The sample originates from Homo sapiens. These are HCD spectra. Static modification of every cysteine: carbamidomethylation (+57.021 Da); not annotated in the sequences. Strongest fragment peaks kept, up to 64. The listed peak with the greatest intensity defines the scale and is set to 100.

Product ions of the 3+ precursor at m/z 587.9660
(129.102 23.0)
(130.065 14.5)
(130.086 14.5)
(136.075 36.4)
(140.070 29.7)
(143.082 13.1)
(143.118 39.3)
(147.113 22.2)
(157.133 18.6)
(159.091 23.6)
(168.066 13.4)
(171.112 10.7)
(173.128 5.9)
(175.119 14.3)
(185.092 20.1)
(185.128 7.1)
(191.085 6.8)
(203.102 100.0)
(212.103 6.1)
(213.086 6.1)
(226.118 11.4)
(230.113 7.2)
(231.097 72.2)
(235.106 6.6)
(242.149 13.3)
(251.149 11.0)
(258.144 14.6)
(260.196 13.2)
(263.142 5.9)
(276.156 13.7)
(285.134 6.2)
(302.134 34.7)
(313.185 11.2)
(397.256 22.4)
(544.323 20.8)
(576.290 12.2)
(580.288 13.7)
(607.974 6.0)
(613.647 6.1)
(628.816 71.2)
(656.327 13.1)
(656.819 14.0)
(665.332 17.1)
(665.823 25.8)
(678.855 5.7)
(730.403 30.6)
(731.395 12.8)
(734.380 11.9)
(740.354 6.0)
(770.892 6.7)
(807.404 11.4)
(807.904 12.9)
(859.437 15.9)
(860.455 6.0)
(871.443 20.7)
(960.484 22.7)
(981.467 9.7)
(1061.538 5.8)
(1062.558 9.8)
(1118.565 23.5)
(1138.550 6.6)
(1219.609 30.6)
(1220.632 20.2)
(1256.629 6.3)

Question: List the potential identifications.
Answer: TEALQTGTTEWFHLK
Reliability: 99%

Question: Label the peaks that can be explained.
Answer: 129.10 -> y1-H2O; 130.09 -> y1-NH3; 147.11 -> y1; 157.13 -> int(AL-CO); 159.09 -> immonium W; 185.13 -> int(AL); 203.10 -> a2; 212.10 -> int(QT-H2O); 213.09 -> b2-H2O; 230.11 -> int(QT); 231.10 -> b2; 242.15 -> int(LQ); 251.15 -> int(HL); 260.20 -> y2; 285.13 -> int(FH); 302.13 -> b3; 313.19 -> int(ALQ); 397.26 -> y3; 544.32 -> y4; 665.33 -> y11-H2O^2+; 665.82 -> y11-NH3^2+; 730.40 -> y5; 859.44 -> y6; 960.48 -> y7; 1061.54 -> y8; 1118.57 -> y9; 1219.61 -> y10